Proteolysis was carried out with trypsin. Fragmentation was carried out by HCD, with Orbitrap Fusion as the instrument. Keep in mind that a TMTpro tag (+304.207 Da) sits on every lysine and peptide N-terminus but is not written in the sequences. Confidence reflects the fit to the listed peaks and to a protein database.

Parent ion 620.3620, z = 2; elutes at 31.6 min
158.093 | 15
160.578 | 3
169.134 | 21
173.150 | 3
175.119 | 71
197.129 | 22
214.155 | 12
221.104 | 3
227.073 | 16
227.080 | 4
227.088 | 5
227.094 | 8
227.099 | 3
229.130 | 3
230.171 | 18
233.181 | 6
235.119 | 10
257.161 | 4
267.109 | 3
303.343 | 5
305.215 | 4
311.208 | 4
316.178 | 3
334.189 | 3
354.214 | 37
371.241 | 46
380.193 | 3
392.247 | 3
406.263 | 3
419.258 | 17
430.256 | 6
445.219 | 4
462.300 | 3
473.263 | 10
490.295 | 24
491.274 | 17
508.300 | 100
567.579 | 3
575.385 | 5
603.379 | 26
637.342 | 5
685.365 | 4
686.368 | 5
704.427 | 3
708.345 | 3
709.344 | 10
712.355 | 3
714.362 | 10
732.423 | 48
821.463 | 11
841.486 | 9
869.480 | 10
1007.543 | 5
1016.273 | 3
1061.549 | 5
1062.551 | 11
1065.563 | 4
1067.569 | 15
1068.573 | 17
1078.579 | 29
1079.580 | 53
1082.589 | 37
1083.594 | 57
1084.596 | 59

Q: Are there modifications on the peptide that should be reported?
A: The answer is no.

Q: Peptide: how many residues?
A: A total of 8 residues.

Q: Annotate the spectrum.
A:
158.093	y1-NH3
169.134	int. PV-CO
175.119	y1
197.129	int. PV
235.119	int. HP
257.161	y2-NH3
267.109	int. EH
305.215	intact tag
334.189	int. HPV
354.214	y3-NH3
371.241	y3
380.193	int. IEH
419.258	b1
462.300	a2
490.295	b2
491.274	y4-NH3
508.300	y4
575.385	a3
603.379	b3
637.342	y5
704.427	a4
732.423	b4
821.463	y7
841.486	a5
869.480	b5

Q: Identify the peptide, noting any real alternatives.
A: NAIEHPVR
Match confidence: 0.99